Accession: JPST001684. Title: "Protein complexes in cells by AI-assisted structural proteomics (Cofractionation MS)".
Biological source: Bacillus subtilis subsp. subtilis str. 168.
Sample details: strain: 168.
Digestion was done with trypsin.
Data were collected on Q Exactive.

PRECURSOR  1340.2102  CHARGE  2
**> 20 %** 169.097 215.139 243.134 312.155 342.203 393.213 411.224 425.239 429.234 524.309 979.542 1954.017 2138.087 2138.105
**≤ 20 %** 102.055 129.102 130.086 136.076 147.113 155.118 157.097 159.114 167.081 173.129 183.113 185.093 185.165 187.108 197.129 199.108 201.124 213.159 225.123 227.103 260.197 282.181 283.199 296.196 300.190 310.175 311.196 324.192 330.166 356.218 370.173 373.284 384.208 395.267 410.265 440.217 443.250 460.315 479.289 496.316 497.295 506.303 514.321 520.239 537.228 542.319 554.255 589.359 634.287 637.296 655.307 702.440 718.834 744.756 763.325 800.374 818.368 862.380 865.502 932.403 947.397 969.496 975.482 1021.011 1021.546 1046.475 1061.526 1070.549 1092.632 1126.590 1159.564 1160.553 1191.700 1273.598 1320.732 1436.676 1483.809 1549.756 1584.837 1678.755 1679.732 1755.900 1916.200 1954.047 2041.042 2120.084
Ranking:
1. ELVSIPSPTGNTYEVINYIESLLK | secure, 99%
Elemental formula: C122H195N27O40
Error: +0.1 ppm
Intensity explained: 68%
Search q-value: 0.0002
Species: Bacillus subtilis
Order not fixed by the main ion series: E1-L2, P8-T12
Ions assigned:
102.055	a(1)
129.102	y(1)-H2O
130.086	y(1)-NH3
136.076	immonium Y
147.113	y(1)
157.097	internal-PS-CO
159.114	internal-VS-CO
167.081	internal-PS-H2O
169.097	internal-VS-H2O
173.129	internal-SI-CO
183.113	internal-SI-H2O
185.093	internal-PS
185.165	internal-LV-CO
187.108	internal-VS
199.108	internal-PT
201.124	internal-SI
213.159	internal-LV
215.139	a(2)
225.123	b(2)-H2O
243.134	b(2)
260.197	y(2)
282.181	internal-LVS-H2O
300.190	internal-LVS
312.155	internal-IES-H2O
324.192	b(3)-H2O
330.166	internal-IES
342.203	b(3)
370.173	internal-PTGN
373.284	y(3)
411.224	b(4)-H2O
429.234	b(4)
440.217	internal-PSPTG
443.250	internal-IESL
460.315	y(4)
514.321	a(5)
520.239	internal-NYIE
524.309	b(5)-H2O
542.319	b(5)
554.255	internal-PSPTGN
589.359	y(5)
634.287	internal-PTGNTY
702.440	y(6)
865.502	y(7)
979.542	y(8)
1092.632	y(9)
1191.700	y(10)
1320.732	y(11)
1483.809	y(12)
1954.017	y(17)
2041.042	y(18)
2120.084	y(19)-H2O
2138.105	y(19)